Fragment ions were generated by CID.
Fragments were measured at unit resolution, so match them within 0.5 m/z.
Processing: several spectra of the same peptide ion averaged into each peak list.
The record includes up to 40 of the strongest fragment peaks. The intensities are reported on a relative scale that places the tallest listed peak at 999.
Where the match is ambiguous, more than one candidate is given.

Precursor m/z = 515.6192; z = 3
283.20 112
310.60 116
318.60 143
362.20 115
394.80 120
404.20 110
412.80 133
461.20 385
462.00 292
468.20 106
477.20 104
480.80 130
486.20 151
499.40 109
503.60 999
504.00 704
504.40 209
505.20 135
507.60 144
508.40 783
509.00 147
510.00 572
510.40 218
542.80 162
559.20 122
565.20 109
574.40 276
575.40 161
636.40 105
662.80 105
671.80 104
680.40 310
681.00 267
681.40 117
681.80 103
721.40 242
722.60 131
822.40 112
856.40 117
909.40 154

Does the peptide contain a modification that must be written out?
None to report.

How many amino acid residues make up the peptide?
It has 14 residues.

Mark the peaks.
y4 = 461.20, y5 +L = 574.40, y6 +F = 721.40, y7 +T = 822.40, y8 +S = 909.40, y10²⁺ +HA = 559.20, y12²⁺ +LE = 680.40, b5 = 565.20, b5²⁺ = 283.20, b6 +A = 636.40, b8²⁺ +ST = 412.80, b9²⁺ +F = 486.20, b10²⁺ +L = 542.80, b7²⁺ or b10³⁺ = 362.20, precursor-H2O³⁺ = 510.00, y6+i = 722.60

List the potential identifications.
GKLEHASTFLSNLK (confidence 0.99)

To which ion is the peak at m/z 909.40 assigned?
The peak at m/z 909.40 is y8: the last 8 residues (STFLSNLK), charge 1+.

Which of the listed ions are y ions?
y4, y5, y6, y7, y8, y10 and y12.

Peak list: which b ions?
b5, b6, b8, b9 and b10.